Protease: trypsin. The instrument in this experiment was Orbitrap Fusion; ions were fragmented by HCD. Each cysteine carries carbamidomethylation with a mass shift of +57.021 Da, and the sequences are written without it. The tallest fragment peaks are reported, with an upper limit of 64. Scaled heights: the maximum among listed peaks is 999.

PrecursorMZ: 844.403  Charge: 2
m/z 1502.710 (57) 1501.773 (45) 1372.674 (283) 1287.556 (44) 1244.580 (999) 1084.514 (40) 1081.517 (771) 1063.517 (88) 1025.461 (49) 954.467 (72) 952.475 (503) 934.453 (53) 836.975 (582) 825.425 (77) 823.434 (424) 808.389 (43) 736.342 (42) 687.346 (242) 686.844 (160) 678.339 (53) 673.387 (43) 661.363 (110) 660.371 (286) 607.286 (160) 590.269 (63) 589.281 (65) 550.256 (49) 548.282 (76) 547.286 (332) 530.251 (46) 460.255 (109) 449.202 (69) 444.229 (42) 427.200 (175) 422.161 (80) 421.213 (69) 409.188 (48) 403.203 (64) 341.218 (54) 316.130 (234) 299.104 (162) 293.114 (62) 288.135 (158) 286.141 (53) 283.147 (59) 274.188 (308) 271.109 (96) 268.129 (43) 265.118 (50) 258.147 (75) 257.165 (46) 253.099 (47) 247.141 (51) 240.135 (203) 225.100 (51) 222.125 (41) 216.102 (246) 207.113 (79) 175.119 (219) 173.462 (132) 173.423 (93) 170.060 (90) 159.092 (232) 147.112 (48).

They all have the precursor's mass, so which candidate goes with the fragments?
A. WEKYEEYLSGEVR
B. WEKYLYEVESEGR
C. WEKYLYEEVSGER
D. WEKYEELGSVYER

Option A. Matched b and y ions per candidate: 15 for A, 8 for B, 9 for C and 11 for D.

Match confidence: firm, 99%
Labelled peaks: W immonium (159.092), y1 (175.119), int EK-H2O (240.135), y2-NH3 (257.165), int EK (258.147), int YE-CO (265.118), int GEV-H2O (268.129), y2 (274.188), int GEV (286.141), a2 (288.135), int YE (293.114), b2 (316.130), int EKY (421.213), b3-NH3 (427.200), b3 (444.229), y4 (460.255), y5-NH3 (530.251), y5 (547.286), int EKYE (550.256), b4-H2O (589.281), b4-NH3 (590.269), b4 (607.286), y6 (660.371), y11++ (686.844), y11++ M+1 (687.346), b5 (736.342), y7 (823.434), y8-H2O (934.453), y8 (952.475), y9-H2O (1063.517), y9 (1081.517), y10 (1244.580), y11 (1372.674)